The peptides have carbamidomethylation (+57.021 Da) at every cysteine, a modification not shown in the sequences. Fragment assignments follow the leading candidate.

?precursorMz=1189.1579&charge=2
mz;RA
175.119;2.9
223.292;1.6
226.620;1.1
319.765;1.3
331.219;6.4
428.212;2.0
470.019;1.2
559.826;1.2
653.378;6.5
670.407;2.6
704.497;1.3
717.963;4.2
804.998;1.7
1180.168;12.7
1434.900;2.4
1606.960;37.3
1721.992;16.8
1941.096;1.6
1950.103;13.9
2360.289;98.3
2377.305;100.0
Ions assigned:
  175.119 y1
  331.219 y2
  428.212 b4
  653.378 y5-NH3
  670.407 y5
  717.963 y12 2+
  1180.168 prec-H2O 2+
  1434.900 y12
  1606.960 y14
  1721.992 y15
  1950.103 y17
  2377.305 prec
Candidate: QALDIDDGDLVQVIVIPIERR
Confidence in the match: 90%
Precursor mass error: -0.0 ppm
Share of listed intensity explained: 65%
Bonds covered: 7 of 20
Order not fixed by the main ion series: Q1-D4, I5-D6, G8-D9, L10-I16, P17-E19

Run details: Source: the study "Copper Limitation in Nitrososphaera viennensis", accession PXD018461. The biological source of the sample is Nitrososphaera viennensis EN76. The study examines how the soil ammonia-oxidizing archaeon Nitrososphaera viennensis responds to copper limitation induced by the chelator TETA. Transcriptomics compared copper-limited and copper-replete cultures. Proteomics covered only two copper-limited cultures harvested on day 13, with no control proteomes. Experimental condition: strain: EN76; material: cells; treatment: copper limitation (TETA chelator); time: 13 days; extract: TRIzol protein extract. Proteolysis was carried out with trypsin. The mass spectrometer was Q Exactive Plus. Fragment peaks have been charge-reduced to 1+ wherever their charge could be determined.